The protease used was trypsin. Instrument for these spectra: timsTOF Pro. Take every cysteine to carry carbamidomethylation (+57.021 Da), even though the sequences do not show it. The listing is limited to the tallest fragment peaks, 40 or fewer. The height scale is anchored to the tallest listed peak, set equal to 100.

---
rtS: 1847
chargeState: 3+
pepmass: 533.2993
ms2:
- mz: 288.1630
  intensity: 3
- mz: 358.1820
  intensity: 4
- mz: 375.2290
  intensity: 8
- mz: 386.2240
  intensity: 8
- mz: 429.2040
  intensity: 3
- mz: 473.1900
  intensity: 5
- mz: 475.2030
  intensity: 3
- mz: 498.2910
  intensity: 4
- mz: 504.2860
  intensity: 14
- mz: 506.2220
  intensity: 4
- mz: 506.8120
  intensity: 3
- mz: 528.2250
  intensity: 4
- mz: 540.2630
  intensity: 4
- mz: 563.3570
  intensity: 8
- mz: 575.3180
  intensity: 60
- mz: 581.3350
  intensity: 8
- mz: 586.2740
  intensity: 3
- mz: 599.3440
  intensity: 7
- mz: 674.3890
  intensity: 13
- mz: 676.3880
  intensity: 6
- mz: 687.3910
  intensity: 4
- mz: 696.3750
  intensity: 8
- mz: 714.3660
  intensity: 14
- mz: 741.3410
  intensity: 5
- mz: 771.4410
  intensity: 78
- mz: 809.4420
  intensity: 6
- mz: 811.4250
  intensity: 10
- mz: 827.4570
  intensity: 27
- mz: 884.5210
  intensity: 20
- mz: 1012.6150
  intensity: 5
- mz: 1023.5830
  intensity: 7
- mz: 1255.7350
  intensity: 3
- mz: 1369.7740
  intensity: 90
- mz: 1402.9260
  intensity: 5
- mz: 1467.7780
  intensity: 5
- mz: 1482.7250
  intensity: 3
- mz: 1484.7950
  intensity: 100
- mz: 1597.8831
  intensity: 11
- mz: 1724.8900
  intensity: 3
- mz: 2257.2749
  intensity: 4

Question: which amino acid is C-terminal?
R (arginine).

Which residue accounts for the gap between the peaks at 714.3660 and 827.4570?
The spacing comes out at 113.0910. That corresponds to leucine or isoleucine (L/I), residue mass 113.0841.

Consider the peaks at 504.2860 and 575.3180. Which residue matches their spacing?
The spacing of 71.0320 matches alanine (A), whose residue mass is 71.0371.

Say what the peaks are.
504.2860 y4
575.3180 y5 +A
288.1630 y5^2+
674.3890 y6 +V
771.4410 y7 +P
386.2240 y7^2+
884.5210 y8 +L
1012.6150 y9 +K
506.8120 y9^2+
563.3570 y10^2+ +L
1369.7740 y12 +DE
1484.7950 y13 +D
473.1900 b4
586.2740 b5 +L
714.3660 b6 +K
827.4570 b7 +L
1023.5830 b9 +PV
498.2910 y9-NH3^2+
676.3880 y12-H2O^2+
1467.7780 y13-NH3
809.4420 b7-H2O
1597.8831 precursor

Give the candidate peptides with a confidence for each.
1) LDDELKLPVAESLR [firm, 99%]

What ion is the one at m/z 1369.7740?
The annotation at m/z 1369.7740 is y12, which stands for the last 12 residues (DELKLPVAESLR), charge 1+.

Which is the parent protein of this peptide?
Glucosidase 2 subunit beta (AM588_10011175, A0A0W8DQR6), residues 520 to 533 (shared; other genes: 5).

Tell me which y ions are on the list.
y4, y5, y6, y7, y8, y9, y10, y12 and y13.